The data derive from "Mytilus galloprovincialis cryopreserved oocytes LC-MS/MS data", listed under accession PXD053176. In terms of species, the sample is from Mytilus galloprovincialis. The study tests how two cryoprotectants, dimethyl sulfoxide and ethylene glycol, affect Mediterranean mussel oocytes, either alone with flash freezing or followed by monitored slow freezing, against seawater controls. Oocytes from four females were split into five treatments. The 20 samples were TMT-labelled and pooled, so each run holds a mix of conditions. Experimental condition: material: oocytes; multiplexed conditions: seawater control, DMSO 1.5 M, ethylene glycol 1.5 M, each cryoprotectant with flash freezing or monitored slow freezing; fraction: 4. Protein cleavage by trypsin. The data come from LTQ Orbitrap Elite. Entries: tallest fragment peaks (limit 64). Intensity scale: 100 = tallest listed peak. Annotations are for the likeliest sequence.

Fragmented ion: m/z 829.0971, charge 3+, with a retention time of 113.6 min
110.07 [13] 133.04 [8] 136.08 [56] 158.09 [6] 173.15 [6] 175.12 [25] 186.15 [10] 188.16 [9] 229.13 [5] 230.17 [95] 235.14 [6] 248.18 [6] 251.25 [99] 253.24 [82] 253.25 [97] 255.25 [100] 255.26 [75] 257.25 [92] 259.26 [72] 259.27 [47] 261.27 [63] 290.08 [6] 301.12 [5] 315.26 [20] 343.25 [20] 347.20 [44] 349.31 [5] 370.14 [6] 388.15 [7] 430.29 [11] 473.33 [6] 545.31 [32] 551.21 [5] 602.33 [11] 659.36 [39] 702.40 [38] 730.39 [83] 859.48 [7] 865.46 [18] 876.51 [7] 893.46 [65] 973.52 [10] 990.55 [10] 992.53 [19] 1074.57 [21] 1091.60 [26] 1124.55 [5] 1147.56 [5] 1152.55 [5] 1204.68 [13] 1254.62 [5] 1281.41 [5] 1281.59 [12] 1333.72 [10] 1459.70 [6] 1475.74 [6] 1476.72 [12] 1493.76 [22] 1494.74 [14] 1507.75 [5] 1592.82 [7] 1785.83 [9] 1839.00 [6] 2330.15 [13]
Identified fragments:
ion	m/z
y1	175.12
y3	347.20
y6	876.51
y7	990.55
y8	1091.60
y9	1204.68
y10	1333.72
y11	1493.76
y12	1592.82
b1	343.25
b2	430.29
b3	545.31
b4	602.33
b5	659.36
b6	730.39
b7	893.46
b8	992.53
b9	1152.55
b10	1281.59
y1-NH3	158.09
y2-NH3	229.13
y6-NH3	859.48
y7-NH3	973.52
y8-NH3	1074.57
y11-H2O	1475.74
y11-NH3	1476.72
a1	315.26
a6	702.40
a7	865.46
a9	1124.55
int. DGGA	301.12
imm(C(cam))	133.04
imm(Y)	136.08
whole tag	230.17
Peptide call: [TMT6plex]-LSDGGAYVC[Carbamidomethyl]EITNGK[TMT6plex]DTAR (prob. 0.99)
Modifications: a TMT 6/10/11-plex tag on the N-terminus, carbamidomethylation on C9 and a TMT 6/10/11-plex tag on K15 | Chemical formula: C99[13C]8H175N27[15N]2O36S | Explained intensity: 47% | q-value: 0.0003 | Species: Mytilus galloprovincialis | Measured neutral mass: 2484.269 Da | Residues the ladder does not order: G14-D16, T17-A18